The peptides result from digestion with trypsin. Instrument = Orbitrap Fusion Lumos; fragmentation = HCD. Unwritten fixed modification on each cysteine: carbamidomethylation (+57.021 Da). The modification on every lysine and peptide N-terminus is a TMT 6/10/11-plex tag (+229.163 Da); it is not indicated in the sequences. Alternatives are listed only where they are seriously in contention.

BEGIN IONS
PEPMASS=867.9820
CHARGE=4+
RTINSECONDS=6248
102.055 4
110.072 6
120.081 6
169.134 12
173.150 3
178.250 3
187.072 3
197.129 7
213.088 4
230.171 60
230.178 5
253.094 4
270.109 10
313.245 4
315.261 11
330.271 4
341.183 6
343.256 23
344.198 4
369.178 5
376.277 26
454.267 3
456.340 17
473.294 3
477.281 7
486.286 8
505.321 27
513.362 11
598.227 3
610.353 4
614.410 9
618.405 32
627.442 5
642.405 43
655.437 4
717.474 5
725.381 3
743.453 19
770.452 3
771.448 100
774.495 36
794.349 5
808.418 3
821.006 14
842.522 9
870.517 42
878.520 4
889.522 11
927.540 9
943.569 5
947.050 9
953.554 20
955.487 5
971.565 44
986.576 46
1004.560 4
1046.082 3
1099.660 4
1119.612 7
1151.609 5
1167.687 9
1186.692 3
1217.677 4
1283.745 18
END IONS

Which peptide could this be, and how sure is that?
* ILGEEVTPVFM[Oxidation]DHDKPSLPDGVLEK (confident)

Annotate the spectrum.
  376.28 y1
  505.32 y2
  618.41 y3
  717.47 y4
  774.50 y5
  889.52 y6
  986.58 y7
  1099.66 y8
  1186.69 y9
  1283.75 y10
  821.01 y11++
  878.52 y12++
  947.05 y13++
  1004.56 y14++
  1151.61 y16++
  343.26 b1
  456.34 b2
  513.36 b3
  642.41 b4
  771.45 b5
  870.52 b6
  971.57 b7
  1167.69 b9
  1119.61 y16-CH4SO++
  953.55 b7-H2O
  315.26 a1
  614.41 a4
  743.45 a5
  842.52 a6
  943.57 a7
  169.13 internal-PV-CO
  187.07 internal-GE
  197.13 internal-PV
  213.09 internal-PD
  253.09 internal-DH
  270.11 internal-PDG
  344.20 internal-PVF
  369.18 internal-PDGV
  473.29 internal-DK
  610.35 internal-HDK
  655.44 internal-KPSL
  725.38 internal-DHDK
  102.06 imm(E)
  110.07 imm(H)
  120.08 imm(F)
  230.17 tag ion

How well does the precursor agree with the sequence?
Referenced to the computed m/z of 867.9780, the error is +4.6 ppm.

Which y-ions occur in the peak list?
y1, y2, y3, y4, y5, y6, y7, y8, y9, y10, y11, y12, y13, y14 and y16.